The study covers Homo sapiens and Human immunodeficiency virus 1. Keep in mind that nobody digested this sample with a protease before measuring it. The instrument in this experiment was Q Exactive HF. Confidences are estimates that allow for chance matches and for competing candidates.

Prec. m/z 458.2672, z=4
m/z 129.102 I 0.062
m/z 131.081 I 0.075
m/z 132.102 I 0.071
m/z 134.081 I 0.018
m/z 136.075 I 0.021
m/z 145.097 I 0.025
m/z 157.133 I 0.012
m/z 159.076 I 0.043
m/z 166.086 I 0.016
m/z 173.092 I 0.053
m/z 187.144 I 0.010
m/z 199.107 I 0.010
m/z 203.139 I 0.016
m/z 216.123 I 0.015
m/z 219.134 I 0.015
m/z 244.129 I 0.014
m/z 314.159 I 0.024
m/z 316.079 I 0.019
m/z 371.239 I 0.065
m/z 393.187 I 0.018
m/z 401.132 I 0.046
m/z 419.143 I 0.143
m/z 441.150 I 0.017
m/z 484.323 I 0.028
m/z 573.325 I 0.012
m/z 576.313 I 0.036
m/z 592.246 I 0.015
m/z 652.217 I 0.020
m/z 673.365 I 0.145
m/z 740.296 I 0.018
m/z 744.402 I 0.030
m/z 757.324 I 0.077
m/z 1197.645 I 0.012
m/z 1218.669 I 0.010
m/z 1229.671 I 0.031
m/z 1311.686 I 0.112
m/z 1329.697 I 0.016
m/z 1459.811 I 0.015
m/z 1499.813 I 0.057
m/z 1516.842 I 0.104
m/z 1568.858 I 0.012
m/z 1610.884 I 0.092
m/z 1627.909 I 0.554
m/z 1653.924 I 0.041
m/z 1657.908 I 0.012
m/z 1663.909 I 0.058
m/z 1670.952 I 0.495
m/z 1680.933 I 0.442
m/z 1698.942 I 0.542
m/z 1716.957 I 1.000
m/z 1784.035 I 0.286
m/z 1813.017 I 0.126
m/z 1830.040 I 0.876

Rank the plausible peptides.
RTLLQARNFERNKAI (confidence 99%)

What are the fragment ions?
132.102,y1
203.139,y2
371.239,b3
484.323,b4
1218.669,y10
1229.671,b10
1329.697,y11-NH3
1459.811,y12
1499.813,b12
1610.884,b13-NH3
1627.909,b13
1670.952,a14
1680.933,b14-H2O
1698.942,b14
1830.040,precursor

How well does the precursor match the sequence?
The mass error is +0.7 ppm, as the calculated m/z is 458.2669.

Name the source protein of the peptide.
C-C chemokine receptor type 7 (CCR7, P32248, Homo sapiens), residues 248 to 262.

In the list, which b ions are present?
b3, b4, b10, b12, b13 and b14.

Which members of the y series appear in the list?
y1, y2, y10 and y12.